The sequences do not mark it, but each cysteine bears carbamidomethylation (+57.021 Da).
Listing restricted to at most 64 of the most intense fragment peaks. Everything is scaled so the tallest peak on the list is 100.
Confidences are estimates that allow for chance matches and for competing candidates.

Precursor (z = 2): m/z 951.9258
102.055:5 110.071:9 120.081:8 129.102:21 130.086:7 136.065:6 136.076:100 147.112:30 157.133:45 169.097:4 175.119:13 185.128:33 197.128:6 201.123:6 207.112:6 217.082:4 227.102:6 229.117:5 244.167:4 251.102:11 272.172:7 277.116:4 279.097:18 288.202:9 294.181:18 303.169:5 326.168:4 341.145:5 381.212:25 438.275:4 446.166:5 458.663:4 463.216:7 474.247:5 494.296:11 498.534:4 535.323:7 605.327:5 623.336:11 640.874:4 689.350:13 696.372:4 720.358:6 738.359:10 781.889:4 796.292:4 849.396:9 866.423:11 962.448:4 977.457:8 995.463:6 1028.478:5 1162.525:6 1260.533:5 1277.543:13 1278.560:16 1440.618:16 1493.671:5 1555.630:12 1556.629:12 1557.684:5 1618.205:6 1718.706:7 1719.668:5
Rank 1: ALYDYD[-18.0106]GQEQDELSFK
Estimated confidence: tentative, 45%
Also possible: ALYDYDGQE[-18.0106]QDELSFK (doubtful, 35%)
The fragments leave the site open.
Neutral mass: 1901.837 Da
Annotated peaks under the best match: 102.055 [E immonium]; 120.081 [F immonium]; 129.102 [y1-H2O]; 130.086 [y1-NH3]; 136.076 [Y immonium]; 147.112 [y1]; 157.133 [a2]; 185.128 [b2]; 201.123 [internal LS]; 251.102 [internal YD-CO]; 279.097 [internal YD]; 294.181 [y2]; 381.212 [y3]; 446.166 [internal YD[-18.0106]GQ]; 463.216 [b4]; 494.296 [y4]; 605.327 [y5-H2O]; 623.336 [y5]; 720.358 [y6-H2O]; 738.359 [y6]; 849.396 [y7-NH3]; 866.423 [y7]; 977.457 [y8-H2O]; 995.463 [y8]; 1162.525 [y10-H2O]; 1260.533 [y11-NH3]; 1277.543 [y11]; 1440.618 [y12]; 1555.630 [y13]; 1556.629 [y13 13C]; 1718.706 [y14]

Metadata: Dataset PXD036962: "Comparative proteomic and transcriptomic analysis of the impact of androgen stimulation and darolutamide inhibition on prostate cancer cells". Organism of origin: Homo sapiens. Sample conditions: strain: VCaP; material: prostate cancer cell line. Digestion protease: trypsin. Fragmentation: HCD; instrument: Q Exactive Plus.